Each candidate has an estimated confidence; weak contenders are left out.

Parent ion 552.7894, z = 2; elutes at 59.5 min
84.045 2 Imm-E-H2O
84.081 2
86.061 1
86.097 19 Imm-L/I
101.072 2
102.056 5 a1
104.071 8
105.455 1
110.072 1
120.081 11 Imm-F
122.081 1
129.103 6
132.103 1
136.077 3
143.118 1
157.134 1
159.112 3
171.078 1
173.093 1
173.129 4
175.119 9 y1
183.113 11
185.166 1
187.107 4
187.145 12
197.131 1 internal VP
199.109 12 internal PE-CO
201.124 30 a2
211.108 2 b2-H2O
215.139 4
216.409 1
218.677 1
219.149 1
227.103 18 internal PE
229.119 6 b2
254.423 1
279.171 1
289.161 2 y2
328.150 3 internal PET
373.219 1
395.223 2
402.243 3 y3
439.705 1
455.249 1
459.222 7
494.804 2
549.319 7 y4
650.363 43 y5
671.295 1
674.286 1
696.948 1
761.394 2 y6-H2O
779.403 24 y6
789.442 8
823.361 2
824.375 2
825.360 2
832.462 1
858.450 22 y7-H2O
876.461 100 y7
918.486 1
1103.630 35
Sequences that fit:
1. EVPETFLNR (99%)
Formula: C49H77N13O16
Theoretical neutral mass: 1103.5611 Da
Precursor error: +2.8 ppm
Share of listed intensity explained: 69%
Cleavages seen: 7 of 8
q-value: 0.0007
Protein match: Nucleolar protein 9 (NOP9, Q86U38)

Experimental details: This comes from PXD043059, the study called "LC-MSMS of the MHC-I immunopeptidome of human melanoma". Taxon: Homo sapiens. Recorded for this sample: extract: MHC class I immunoprecipitated peptides. The spectra come from peptides that were not subjected to protease digestion. The instrument was orbitrap.